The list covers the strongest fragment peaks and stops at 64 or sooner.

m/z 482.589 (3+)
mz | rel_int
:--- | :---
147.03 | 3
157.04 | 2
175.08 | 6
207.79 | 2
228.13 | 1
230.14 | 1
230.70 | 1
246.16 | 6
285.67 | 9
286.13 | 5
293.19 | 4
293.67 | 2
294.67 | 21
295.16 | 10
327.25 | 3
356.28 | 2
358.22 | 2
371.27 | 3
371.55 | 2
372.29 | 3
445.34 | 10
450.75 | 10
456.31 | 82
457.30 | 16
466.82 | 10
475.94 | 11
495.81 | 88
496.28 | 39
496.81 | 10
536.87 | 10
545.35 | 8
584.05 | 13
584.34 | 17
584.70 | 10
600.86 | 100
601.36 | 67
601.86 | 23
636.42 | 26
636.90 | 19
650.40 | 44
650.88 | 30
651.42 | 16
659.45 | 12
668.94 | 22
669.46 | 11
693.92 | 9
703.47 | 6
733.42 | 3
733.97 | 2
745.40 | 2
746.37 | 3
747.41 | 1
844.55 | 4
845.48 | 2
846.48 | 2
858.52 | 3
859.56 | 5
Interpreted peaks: 147.03 -> y1 | 246.16 -> y2 | 327.25 -> b3 | 372.29 -> b6^2+ | 445.34 -> y4 | 456.31 -> b4 | 457.30 -> b4 M+1 | 495.81 -> y8^2+ | 536.87 -> b9^2+ | 600.86 -> b10^2+ | 636.42 -> y11-H2O^2+ | 650.40 -> b11^2+ | 703.47 -> y6 | 859.56 -> y7
Suggested sequence: RAVEMREEAQVK
Est. probability: 99%
Modified residues: none
Molecular formula: C59H104N20O20S
Matched intensity: 48%
Cleavages seen: 8 of 11
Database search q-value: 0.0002
From protein: ATP synthase subunit b (atpF, A0A1E7YIZ8)
Organism: Acidithiobacillus caldus
Order taken from the database: R1-V3

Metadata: Sample source (organism): Acidithiobacillus caldus. Sample details: material: planktonic cells. The enzyme used for digestion was trypsin. Measured on LTQ Orbitrap Elite. Fragments were measured at unit resolution, so match them within 0.5 m/z.